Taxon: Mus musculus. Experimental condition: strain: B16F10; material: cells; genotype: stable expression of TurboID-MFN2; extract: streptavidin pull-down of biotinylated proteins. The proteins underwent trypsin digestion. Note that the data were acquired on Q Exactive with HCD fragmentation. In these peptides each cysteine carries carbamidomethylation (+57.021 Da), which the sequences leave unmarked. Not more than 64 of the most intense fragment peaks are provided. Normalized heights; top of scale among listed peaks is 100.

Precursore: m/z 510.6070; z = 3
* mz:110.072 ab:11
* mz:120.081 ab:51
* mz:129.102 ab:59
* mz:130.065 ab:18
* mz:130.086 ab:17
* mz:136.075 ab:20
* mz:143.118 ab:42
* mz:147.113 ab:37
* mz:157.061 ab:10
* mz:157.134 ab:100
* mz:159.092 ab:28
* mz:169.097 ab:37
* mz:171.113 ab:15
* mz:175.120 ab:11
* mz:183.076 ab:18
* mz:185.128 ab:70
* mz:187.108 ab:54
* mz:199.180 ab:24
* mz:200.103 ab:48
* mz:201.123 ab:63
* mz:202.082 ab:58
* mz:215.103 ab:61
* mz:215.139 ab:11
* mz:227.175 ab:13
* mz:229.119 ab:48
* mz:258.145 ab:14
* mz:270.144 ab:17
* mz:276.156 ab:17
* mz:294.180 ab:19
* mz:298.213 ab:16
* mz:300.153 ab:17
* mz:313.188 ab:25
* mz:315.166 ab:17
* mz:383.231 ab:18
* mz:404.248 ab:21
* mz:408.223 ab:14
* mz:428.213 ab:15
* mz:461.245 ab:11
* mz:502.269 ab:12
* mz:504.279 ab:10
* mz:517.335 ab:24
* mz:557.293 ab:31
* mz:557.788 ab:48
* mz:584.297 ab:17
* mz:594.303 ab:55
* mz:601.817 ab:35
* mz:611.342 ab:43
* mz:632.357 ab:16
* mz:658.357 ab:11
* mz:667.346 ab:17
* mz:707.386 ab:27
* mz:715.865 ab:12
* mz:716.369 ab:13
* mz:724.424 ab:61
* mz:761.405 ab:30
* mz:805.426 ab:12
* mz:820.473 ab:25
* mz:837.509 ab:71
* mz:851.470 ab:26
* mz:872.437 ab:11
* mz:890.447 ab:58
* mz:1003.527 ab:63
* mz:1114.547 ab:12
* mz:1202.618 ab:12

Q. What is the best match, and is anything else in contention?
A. VDIAQLEEDLKEK, firm

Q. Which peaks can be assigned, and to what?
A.
147.113: y1
276.156: y2
404.248: y3
517.335: y4
632.357: y5
761.405: y6
890.447: y7
1003.527: y8
502.269: y8++
1202.618: y10
601.817: y10++
658.357: y11++
715.865: y12++
215.103: b2
129.102: y1-H2O
130.086: y1-NH3
258.145: y2-H2O
872.437: y7-H2O
557.293: y9-H2O++
557.788: y9-NH3++
187.108: a2
300.153: int(DIA)
313.188: int(IAQ)
428.213: int(DIAQ)
716.369: y12++ 13C
Another precursor seems to contribute: SNLIWNFK/2 at m/z 511.28, with b2 202.082, y2 294.180, b3 315.166, y3 408.223, y4 594.303, y5 707.386, y6 820.473